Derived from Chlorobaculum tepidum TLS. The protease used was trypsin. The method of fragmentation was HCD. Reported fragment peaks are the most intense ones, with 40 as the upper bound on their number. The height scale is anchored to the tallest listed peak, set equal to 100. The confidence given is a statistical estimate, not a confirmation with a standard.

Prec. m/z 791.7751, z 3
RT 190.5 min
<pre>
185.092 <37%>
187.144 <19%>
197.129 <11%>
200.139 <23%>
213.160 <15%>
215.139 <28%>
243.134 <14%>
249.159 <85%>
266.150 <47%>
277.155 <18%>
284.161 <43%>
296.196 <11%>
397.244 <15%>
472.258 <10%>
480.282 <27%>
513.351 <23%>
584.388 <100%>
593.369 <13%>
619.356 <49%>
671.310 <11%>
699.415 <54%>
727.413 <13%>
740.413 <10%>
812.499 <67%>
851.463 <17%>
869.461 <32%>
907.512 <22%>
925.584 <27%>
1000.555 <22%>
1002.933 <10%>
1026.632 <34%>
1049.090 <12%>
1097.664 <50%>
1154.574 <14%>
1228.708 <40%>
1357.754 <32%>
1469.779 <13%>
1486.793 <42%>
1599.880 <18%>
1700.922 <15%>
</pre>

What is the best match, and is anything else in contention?
YLPSVLTIEEMATLLDAPLKR, probability 0.99

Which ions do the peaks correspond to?
513.351 y4, 584.388 y5, 699.415 y6, 812.499 y7, 925.584 y8, 1026.632 y9, 1097.664 y10, 1228.708 y11, 1357.754 y12, 1486.793 y13, 1599.880 y14, 1700.922 y15, 907.512 y16++, 1000.555 y18++, 1049.090 y19++, 277.155 b2, 200.139 y3-NH3++, 1469.779 y13-NH3, 249.159 a2, 185.092 internal-PS, 187.144 internal-LT-CO, 197.129 internal-LT-H2O, 213.160 internal-VL, 215.139 internal-LT, 243.134 internal-IE, 266.150 internal-PSV-H2O, 284.161 internal-PSV, 397.244 internal-LPSV

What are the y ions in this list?
y4, y5, y6, y7, y8, y9, y10, y11, y12, y13, y14, y15, y16, y18 and y19.

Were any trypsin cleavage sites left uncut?
Missed after K20; count 1.

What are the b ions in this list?
b2.